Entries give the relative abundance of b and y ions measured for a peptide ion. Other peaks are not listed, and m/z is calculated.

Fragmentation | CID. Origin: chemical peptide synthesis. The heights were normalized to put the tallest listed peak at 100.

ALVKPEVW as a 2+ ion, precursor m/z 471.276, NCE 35
185.128	21	b2
205.097	43	y1
284.197	8	b3
304.166	4	y2
369.231	2	b7^2
379.216	4	y6^2
412.292	3	b4
435.758	3	y7^2
530.261	5	y4
638.387	7	b6
658.356	19	y5
737.456	100	b7
757.424	63	y6

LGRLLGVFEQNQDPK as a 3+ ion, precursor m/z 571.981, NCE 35
244.166	39	y2
277.195	4	b5^2
327.214	1	b3
355.240	8	b7^2
359.193	12	y3
365.180	4	y6^2
428.774	11	b8^2
429.701	8	y7^2
440.298	2	b4
487.251	12	y4
493.295	29	b9^2
503.235	27	y8^2
552.770	2	y9^2
553.382	11	b5
557.324	35	b10^2
601.294	29	y5
610.404	4	b6
614.346	14	b11^2
678.375	20	b12^2
709.472	50	b7
729.353	30	y6
735.889	100	b13^2
784.415	3	b14^2
856.540	15	b8
858.395	21	y7
985.583	5	b9
1005.464	7	y8

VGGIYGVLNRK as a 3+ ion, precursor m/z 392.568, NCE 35
157.097	3	b2
425.251	7	y7^2
510.303	42	y9^2
530.341	1	y4
538.814	100	y10^2